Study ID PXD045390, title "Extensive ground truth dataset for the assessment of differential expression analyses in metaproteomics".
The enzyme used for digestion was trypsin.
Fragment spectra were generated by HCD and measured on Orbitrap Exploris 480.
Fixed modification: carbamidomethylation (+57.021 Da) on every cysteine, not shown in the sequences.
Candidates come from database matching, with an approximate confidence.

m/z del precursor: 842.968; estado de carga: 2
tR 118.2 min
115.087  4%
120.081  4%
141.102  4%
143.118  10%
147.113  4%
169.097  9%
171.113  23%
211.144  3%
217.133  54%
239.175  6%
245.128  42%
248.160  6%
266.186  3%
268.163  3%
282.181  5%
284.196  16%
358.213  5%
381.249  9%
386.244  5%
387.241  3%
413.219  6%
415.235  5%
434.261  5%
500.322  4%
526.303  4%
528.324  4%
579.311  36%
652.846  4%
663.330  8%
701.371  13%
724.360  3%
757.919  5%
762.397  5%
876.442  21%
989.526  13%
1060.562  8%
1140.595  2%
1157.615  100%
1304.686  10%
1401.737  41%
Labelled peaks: {"147.113": "y1", "248.160": "y2", "434.261": "y4", "663.330": "y6", "762.397": "y7", "876.442": "y8", "989.526": "y9", "1060.562": "y10", "1157.615": "y11", "579.311": "y11^2", "1304.686": "y12", "652.846": "y12^2", "1401.737": "y13", "701.371": "y13^2", "757.919": "y14^2", "171.113": "b2", "284.196": "b3", "381.249": "b4", "1140.595": "y11-17", "266.186": "b3-18", "143.118": "a2", "141.102": "PA-28 internal", "169.097": "PA internal", "211.144": "LP internal", "217.133": "PF-28 internal", "245.128": "PF internal", "282.181": "PAI internal", "358.213": "LPF internal", "413.219": "PFPA internal", "526.303": "PFPAI internal", "120.081": "immonium F"}
Ranking:
1) GLLPFPAINVNDSVTK [0.99]
Mods: none
Molecular formula: C77H125N19O23
Share of listed intensity explained: 93%
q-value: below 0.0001
Order not fixed by the main ion series: G1-L2, N11-D12, S13-V14